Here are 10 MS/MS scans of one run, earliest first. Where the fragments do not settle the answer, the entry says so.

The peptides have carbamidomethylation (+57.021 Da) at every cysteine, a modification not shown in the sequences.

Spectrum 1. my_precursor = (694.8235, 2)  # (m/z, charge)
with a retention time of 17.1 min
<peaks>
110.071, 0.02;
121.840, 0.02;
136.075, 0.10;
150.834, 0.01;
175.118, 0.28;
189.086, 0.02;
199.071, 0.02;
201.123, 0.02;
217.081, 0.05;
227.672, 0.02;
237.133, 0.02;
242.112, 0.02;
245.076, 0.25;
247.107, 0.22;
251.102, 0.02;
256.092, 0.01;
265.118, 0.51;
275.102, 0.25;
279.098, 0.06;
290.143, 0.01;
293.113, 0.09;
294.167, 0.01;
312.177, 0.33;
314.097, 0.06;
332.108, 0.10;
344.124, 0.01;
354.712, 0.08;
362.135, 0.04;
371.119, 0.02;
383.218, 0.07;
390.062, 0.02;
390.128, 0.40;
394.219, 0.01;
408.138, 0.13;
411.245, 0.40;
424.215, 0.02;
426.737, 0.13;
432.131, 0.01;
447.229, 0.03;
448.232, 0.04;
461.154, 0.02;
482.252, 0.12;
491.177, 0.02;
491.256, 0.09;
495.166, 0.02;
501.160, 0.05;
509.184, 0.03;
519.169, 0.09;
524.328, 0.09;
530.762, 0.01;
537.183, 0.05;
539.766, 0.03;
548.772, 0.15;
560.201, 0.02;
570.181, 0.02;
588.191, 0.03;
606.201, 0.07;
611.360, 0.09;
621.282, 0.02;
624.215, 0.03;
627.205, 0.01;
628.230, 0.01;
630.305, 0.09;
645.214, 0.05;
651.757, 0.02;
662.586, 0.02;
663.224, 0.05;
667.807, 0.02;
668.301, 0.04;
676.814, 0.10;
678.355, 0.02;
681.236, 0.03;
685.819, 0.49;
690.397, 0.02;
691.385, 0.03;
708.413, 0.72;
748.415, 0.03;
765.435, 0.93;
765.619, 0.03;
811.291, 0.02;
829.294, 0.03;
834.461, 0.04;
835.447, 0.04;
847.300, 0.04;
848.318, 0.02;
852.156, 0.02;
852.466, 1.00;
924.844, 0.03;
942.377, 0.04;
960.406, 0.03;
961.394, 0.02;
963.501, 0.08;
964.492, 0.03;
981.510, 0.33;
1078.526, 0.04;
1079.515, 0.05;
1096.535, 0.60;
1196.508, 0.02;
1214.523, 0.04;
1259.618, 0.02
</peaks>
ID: no peptide assigned

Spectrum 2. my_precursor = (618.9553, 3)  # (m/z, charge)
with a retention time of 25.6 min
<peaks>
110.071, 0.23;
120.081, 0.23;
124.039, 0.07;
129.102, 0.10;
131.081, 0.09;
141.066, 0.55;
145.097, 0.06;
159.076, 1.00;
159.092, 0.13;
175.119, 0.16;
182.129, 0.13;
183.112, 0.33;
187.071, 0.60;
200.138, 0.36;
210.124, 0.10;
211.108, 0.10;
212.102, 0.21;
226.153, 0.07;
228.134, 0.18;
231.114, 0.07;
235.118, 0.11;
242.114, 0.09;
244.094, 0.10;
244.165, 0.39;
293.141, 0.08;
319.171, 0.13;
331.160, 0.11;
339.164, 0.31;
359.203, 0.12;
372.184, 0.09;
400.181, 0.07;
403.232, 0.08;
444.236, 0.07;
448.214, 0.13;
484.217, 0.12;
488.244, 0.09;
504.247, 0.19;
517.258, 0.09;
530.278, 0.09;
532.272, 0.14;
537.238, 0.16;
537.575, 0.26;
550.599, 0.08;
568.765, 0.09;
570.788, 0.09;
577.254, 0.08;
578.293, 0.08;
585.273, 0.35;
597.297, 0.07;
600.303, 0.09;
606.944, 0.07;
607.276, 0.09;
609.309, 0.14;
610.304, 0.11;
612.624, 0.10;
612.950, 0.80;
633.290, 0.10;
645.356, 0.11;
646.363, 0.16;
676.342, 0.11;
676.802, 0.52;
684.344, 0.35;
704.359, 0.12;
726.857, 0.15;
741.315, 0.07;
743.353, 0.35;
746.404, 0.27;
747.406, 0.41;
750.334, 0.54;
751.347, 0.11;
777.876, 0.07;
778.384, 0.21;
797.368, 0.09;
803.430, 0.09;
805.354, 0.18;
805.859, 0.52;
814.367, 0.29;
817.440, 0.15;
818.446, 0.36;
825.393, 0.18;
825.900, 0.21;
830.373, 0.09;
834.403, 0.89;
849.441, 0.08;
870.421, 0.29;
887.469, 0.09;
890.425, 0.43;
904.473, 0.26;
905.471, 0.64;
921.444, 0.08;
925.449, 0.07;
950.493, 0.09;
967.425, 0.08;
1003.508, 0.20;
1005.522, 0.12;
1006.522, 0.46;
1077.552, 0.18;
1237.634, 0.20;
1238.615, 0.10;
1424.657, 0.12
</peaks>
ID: no confident match
A peptide near this m/z would explain some peaks: ASATSATLELDR (2+, m/z 617.82): b2 159.076, y1 175.119, b4 331.160, y3 403.232, y4 532.272, y5 645.356, y6 746.404, y7 817.440, y8 904.473, y9 1005.522

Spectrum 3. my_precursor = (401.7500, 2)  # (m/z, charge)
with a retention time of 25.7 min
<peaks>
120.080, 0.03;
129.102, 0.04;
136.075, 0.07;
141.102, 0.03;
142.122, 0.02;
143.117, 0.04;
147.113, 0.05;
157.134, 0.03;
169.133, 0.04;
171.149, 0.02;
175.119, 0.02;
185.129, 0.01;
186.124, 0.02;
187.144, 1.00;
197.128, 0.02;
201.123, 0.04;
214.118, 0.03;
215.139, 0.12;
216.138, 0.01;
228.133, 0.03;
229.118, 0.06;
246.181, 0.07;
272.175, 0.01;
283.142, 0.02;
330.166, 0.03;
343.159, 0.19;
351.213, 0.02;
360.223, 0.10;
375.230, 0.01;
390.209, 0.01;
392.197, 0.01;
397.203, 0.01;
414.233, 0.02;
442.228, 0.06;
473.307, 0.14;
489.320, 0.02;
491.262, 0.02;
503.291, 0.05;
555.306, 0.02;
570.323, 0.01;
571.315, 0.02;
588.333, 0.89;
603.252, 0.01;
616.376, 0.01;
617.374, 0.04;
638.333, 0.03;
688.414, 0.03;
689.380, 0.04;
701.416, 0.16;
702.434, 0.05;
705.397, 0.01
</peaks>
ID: no peptide assigned

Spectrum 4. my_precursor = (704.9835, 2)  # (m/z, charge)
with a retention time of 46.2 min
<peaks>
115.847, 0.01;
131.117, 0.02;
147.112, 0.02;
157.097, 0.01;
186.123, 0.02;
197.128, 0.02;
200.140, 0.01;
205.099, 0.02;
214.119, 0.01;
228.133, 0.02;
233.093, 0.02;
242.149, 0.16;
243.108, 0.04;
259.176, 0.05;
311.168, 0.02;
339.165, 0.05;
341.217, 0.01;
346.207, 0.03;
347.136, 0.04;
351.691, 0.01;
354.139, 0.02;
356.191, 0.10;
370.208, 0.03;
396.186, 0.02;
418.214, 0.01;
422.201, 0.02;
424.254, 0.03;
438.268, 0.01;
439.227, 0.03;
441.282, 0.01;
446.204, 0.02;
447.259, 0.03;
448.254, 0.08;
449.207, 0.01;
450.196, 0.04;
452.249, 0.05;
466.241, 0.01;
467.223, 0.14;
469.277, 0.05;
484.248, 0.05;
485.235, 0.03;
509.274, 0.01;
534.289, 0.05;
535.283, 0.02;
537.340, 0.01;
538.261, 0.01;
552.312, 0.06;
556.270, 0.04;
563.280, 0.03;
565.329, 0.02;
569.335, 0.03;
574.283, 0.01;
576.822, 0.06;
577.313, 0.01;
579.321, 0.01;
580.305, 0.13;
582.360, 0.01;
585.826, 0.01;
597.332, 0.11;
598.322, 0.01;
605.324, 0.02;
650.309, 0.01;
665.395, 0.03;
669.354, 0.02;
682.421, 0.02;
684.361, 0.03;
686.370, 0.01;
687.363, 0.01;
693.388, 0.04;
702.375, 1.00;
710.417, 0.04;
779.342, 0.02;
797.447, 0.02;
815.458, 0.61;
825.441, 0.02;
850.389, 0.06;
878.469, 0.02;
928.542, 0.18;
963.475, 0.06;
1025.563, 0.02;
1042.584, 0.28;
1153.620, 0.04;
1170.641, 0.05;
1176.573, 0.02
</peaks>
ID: none found
A peptide near this m/z would explain some peaks: TMNVLAESDPGFK (2+, m/z 704.84): y1 147.112, b2 233.093, b3 347.136, b4 446.204, y4 448.254, y5 563.280, y8 850.389, y9 963.475

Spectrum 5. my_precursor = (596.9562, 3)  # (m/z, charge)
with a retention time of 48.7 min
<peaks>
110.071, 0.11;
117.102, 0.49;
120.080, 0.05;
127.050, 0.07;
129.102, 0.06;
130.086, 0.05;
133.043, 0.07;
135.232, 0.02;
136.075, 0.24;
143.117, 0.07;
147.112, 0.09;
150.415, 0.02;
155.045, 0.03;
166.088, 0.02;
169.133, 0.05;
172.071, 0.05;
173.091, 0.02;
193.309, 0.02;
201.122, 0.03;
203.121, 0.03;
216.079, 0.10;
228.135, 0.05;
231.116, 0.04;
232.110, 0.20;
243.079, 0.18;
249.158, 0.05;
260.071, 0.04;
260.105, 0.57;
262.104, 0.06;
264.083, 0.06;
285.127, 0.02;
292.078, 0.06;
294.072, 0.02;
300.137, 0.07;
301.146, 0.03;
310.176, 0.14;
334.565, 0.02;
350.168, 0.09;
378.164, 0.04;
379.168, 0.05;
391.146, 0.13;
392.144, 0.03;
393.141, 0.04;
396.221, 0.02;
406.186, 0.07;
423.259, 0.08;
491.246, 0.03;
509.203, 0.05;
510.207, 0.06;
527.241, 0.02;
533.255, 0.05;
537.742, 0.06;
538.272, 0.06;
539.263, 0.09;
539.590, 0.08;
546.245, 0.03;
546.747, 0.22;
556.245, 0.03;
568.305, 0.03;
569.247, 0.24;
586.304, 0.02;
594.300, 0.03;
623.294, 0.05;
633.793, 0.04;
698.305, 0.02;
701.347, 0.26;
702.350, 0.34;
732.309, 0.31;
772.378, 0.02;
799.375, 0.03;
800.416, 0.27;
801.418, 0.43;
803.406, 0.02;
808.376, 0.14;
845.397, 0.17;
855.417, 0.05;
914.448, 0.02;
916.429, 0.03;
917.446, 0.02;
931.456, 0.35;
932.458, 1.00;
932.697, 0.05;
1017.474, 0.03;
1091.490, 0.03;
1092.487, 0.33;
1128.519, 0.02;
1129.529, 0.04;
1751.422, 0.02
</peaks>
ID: MQQKYEASREDIYK (90%)
Mods: none
Elemental formula: C77H121N21O26S
Theoretical neutral mass: 1787.8512 Da
Organism: Homo sapiens
Peak annotations:
129.102: y1-H2O
130.086: y1-NH3
136.075: imm(Y)
147.112: y1
232.110: a2
243.079: b2-NH3
260.105: b2
310.176: y2
423.259: y3
491.246: y8^2
701.347: y11^2
808.376: b6

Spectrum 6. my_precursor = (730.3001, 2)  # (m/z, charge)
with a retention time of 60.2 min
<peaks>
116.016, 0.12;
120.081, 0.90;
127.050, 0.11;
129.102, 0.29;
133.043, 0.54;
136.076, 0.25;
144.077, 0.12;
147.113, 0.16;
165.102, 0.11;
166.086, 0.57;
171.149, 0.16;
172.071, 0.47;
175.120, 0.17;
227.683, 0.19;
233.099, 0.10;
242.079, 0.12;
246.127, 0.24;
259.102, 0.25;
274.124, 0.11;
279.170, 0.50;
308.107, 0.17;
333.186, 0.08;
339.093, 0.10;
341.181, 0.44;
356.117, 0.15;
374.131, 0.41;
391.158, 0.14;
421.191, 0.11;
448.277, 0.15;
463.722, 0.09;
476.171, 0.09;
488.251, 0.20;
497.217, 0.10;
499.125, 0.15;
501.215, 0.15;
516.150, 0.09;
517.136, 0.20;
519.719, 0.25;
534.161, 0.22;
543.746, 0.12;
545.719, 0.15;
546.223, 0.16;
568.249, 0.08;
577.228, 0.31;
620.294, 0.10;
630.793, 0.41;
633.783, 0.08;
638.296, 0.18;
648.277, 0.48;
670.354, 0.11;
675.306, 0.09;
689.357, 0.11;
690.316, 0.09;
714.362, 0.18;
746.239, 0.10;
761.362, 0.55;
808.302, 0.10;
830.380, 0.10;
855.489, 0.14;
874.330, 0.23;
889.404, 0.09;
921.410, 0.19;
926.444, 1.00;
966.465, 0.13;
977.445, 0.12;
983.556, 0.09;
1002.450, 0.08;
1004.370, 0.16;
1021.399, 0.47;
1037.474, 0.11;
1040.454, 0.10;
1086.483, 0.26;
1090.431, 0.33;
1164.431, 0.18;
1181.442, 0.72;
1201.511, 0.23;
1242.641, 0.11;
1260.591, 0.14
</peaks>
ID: no confident match

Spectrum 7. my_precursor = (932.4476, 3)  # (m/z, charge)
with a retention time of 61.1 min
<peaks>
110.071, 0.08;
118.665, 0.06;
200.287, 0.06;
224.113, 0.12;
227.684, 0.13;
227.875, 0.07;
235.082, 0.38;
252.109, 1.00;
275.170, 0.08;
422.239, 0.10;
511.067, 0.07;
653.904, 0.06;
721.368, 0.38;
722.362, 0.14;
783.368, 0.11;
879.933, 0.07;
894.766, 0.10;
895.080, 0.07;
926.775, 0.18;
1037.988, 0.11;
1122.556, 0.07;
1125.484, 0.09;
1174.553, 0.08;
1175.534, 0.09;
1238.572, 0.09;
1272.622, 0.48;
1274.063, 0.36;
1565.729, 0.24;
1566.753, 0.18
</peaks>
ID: NHPVATLMATGHPMVISSDDPAMFGAK (90%)
Mods: none
Elemental formula: C121H191N33O37S3
Theoretical neutral mass: 2794.3241 Da
Organism: Homo sapiens
Peak annotations:
110.071: imm(H)
224.113: a2
235.082: b2-NH3
252.109: b2
275.170: y3
422.239: y4
721.368: y7
783.368: y15^2
926.775: precursor-NH3^3
1037.988: b20^2
1125.484: y11
1174.553: y23^2
1238.572: y12
1272.622: y25^2
1565.729: y15

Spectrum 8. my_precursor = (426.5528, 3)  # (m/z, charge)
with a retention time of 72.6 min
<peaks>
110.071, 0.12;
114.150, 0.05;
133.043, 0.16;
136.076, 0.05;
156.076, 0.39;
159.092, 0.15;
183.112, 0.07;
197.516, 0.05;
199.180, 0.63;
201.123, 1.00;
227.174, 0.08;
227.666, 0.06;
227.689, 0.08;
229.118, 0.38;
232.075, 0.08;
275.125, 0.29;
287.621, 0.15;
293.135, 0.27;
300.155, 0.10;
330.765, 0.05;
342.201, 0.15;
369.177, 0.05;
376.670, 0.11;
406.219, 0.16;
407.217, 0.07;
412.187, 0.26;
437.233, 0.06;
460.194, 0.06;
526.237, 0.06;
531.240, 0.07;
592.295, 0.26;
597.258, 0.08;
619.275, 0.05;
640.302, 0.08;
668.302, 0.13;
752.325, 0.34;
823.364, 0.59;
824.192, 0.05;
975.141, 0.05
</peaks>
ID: no confident match

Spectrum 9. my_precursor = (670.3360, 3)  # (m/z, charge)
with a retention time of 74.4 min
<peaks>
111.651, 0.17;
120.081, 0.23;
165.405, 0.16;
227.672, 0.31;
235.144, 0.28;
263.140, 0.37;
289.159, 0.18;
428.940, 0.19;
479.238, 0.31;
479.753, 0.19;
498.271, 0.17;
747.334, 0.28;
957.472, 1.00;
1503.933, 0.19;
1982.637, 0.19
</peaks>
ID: VYIGSFWAQPLQNTDNR (85%)
Mods: none
Elemental formula: C91H133N25O27
Theoretical neutral mass: 2007.9803 Da
Organism: Homo sapiens
Peak annotations:
120.081: imm(F)
235.144: a2
263.140: b2
289.159: y2
479.238: y8^2
747.334: y6
957.472: y8

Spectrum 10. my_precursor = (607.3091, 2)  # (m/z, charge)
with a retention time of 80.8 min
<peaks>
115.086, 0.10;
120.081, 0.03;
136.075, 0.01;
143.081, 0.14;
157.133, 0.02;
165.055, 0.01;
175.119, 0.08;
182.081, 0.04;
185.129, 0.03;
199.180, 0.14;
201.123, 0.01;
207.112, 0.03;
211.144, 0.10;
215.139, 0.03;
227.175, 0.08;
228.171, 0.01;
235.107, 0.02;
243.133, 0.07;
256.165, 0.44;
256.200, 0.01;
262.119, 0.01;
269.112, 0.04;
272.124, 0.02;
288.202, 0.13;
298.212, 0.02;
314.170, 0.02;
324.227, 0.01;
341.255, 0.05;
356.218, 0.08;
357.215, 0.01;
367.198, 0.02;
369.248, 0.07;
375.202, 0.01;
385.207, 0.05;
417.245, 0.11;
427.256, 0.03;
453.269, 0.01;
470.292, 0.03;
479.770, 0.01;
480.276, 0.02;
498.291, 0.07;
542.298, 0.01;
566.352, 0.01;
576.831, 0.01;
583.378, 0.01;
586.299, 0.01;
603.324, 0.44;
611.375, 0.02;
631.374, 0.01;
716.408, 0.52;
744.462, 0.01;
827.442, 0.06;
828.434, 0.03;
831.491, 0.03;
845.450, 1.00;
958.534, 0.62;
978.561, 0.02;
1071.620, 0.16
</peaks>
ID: none found
A peptide near this m/z would explain some peaks: AALLELWELR (2+, m/z 607.35): b2 143.081, y1 175.119, b3 256.165, y2 288.202, b4 369.248, y3 417.245, b5 498.291, y4 603.324, b6 611.375, y5 716.408, y6 845.450, y7 958.534, y8 1071.620

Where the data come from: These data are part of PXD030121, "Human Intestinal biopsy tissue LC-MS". The biological source of the sample is Homo sapiens. The sample: material: colon biopsy tissue; clinical group: severe ulcerative colitis; treatment: none (no infliximab history). Digest: trypsin. The peptide ions were fragmented by HCD; the mass spectrometer was Orbitrap Exploris 480.